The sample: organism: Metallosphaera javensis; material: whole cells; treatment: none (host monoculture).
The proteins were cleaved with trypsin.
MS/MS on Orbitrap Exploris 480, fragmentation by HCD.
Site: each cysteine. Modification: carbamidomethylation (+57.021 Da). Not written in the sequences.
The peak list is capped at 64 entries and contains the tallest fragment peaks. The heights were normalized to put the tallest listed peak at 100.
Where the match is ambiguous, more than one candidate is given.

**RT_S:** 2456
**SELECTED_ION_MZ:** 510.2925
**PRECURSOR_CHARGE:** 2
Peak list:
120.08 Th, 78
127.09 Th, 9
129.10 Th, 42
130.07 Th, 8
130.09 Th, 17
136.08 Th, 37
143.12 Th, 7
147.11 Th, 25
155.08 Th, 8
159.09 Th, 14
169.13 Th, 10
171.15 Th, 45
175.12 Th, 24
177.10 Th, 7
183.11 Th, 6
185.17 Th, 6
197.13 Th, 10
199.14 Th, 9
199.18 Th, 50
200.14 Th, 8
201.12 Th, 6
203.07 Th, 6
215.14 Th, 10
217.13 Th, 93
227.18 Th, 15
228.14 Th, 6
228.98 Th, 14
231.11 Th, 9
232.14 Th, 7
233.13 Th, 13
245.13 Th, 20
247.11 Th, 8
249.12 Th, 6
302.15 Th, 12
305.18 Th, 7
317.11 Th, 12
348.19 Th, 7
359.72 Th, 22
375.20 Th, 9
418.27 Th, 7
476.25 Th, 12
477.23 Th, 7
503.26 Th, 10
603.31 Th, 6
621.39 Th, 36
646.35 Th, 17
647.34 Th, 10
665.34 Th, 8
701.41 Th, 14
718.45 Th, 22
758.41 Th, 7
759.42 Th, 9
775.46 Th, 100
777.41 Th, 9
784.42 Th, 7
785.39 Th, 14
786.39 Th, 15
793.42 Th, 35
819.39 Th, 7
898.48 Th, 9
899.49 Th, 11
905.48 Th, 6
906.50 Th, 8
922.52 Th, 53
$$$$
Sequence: PFGPPVHIR
Estimated confidence: 0.98
Chemical formula: C49H74N14O10; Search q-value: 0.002; Specificity: one end was not made by the enzyme; Order taken from the database: P5-I8
Annotated peaks:
  120.08 immonium F
  127.09 int(GP-CO)
  155.08 int(GP)
  169.13 int(PV-CO)
  175.12 y1
  197.13 int(PV)
  217.13 a2
  245.13 b2
  302.15 b3
  359.72 y6^2+
  621.39 y5
  701.41 y6-NH3
  718.45 y6
  775.46 y7
  922.52 y8